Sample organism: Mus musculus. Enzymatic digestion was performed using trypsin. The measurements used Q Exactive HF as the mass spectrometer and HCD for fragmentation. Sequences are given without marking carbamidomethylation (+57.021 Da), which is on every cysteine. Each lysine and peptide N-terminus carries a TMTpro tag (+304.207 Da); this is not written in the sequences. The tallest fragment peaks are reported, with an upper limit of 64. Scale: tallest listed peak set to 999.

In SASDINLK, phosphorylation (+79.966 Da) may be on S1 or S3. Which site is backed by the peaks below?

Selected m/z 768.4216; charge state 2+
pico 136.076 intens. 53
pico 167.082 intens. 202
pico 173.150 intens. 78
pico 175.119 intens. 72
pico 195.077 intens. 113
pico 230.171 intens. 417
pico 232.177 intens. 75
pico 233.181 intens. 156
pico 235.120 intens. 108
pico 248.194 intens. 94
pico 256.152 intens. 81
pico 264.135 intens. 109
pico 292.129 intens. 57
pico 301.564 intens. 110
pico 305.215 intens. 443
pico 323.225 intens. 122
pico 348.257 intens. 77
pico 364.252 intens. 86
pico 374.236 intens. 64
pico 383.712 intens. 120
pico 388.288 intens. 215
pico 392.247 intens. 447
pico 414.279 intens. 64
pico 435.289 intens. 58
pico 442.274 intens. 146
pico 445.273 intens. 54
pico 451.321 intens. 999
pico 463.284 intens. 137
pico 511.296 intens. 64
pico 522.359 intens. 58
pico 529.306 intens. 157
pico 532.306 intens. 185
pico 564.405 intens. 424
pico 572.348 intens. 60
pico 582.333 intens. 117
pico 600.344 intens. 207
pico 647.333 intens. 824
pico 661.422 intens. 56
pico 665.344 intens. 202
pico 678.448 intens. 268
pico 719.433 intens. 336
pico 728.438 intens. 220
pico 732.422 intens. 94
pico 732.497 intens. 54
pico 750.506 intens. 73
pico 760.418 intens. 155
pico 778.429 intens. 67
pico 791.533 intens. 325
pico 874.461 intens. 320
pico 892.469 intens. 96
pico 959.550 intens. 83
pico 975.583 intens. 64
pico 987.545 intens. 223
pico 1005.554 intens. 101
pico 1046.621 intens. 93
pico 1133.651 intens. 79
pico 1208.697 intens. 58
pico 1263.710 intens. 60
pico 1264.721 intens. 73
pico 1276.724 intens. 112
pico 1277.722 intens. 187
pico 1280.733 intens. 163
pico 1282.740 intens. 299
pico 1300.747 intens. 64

S3, not S1, is consistent with b(1) at 392.247 and b(2) at 463.284. The position is S3, as in SAS[+79.9663]DINLK.

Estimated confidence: near certain, 99%
Ions assigned:
- tag ion, 305.215
- a(1), 364.252
- b(1), 392.247
- a(2), 435.289
- b(2)-H2O, 445.273
- y(1), 451.321
- b(2), 463.284
- b(3)-H3PO4, 532.306
- y(2), 564.405
- b(4)-H3PO4, 647.333
- y(3)-NH3, 661.422
- y(3), 678.448
- prec-H3PO4^2, 719.433
- b(5)-H3PO4, 760.418
- y(4), 791.533
- b(6)-H3PO4, 874.461
- y(6)-H3PO4, 975.583
- b(7)-H3PO4, 987.545
- y(7)-H3PO4, 1046.621